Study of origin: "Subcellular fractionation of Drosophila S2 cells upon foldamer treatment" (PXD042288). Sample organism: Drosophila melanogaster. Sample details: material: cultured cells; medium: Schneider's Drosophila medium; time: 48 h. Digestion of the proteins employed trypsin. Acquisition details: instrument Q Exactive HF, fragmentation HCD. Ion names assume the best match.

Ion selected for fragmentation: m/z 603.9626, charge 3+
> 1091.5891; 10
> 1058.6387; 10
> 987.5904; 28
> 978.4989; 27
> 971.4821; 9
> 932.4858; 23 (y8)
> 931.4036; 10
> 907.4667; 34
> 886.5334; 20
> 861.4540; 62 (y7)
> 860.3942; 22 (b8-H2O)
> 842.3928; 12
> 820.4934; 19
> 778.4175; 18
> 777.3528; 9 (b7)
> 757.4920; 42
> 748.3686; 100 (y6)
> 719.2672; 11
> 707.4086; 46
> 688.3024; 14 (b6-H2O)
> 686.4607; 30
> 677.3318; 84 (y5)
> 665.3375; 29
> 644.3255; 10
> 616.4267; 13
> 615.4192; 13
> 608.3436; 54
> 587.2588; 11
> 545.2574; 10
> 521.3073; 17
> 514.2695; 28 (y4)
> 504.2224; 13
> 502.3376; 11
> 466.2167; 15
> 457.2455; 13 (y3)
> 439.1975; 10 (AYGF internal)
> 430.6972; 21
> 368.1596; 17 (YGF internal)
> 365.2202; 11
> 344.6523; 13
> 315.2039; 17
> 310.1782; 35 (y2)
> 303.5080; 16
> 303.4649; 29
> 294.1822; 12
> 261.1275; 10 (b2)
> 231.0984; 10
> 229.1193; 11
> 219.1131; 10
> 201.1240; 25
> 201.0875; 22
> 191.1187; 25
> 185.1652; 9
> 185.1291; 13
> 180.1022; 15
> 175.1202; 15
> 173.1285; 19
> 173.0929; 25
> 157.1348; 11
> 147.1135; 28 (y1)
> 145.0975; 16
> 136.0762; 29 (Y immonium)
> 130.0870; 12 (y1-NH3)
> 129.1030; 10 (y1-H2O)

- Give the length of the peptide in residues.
  A total of 16 residues.

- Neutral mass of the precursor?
  The value is 1808.866 Da, the product of (m/z − 1.00728) and 3.

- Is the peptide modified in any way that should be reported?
  Yes. Modification list: oxidation on M2.

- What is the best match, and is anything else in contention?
  LM[+15.9949]NETTATALAYGFYK
Reliability: 0.99
Another precursor seems to contribute: FATEAAITILR [z=2] - y1 175.12, b2 219.11, y4 502.34, y5 615.42, y6 686.46, y7 757.49, y8 886.53, y9 987.59